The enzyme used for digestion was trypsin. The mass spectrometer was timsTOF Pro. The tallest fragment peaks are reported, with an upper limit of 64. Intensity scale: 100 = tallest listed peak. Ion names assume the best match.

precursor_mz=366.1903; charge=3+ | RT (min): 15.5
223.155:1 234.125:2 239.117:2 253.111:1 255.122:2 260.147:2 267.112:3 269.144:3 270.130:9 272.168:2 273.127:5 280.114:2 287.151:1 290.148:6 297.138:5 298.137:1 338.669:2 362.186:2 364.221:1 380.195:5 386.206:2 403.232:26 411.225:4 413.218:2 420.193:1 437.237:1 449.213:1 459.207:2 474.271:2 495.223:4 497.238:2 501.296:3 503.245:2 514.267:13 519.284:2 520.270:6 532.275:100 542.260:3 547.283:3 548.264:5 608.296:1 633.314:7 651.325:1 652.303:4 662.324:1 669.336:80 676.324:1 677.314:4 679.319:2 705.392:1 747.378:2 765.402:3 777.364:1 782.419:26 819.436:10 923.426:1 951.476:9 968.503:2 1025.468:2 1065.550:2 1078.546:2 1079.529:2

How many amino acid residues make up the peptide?
8 residues in total.

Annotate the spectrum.
290.15 -> y2 +DR, 403.23 -> y3 +I, 532.28 -> y4 +E, 669.34 -> y5 +H, 782.42 -> y6 +L, 968.50 -> y7 +W, 386.21 -> y3-17, 514.27 -> y4-18, 651.33 -> y5-18, 652.30 -> y5-17, 951.48 -> y7-17, 297.14 -> b2-18, 547.28 -> b4-18, 548.26 -> b4-17, 676.32 -> b5-18, 677.31 -> b5-17, 338.67 -> b5-18(2+), 287.15 -> a2, 239.12 -> int. HE-28, 267.11 -> int. HE, 362.19 -> int. LHE-18, 380.20 -> int. LHE, 495.22 -> int. HEID

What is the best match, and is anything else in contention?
{"QWLHEIDR": "99%"}

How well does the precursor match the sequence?
By calculation the m/z is 366.1893, which means an error of +2.7 ppm.

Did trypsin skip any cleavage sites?
It has none.

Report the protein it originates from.
Ras GTP-binding protein YPT1 (AM587_10017459, W2MVW7), residues 101 to 108; number of other genes with the same peptide: 3.

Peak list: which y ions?
y2, y3, y4, y5, y6 and y7.